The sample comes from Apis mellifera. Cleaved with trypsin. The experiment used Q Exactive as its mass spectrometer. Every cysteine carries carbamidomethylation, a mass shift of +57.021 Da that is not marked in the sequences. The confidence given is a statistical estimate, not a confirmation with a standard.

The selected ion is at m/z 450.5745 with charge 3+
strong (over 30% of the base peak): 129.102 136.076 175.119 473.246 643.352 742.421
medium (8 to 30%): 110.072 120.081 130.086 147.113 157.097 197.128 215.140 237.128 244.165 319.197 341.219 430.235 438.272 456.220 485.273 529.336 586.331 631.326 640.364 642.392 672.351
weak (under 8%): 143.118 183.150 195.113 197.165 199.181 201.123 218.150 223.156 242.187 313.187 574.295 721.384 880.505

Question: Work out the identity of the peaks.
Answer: y1 at 147.113, y2 at 244.165, y3 at 341.219, y4 at 438.272, b4 at 485.273, y1-H2O at 129.102, y1-NH3 at 130.086, imm(Y) at 136.076

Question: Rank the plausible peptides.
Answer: KVEQYYTPPPK (99%)

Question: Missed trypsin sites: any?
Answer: The count is 1, after K1.

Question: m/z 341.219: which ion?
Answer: The peak at m/z 341.219 is y3: the last 3 residues (PPK), charge 1+.

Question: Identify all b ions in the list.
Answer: b4.

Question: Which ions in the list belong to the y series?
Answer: y1, y2, y3 and y4.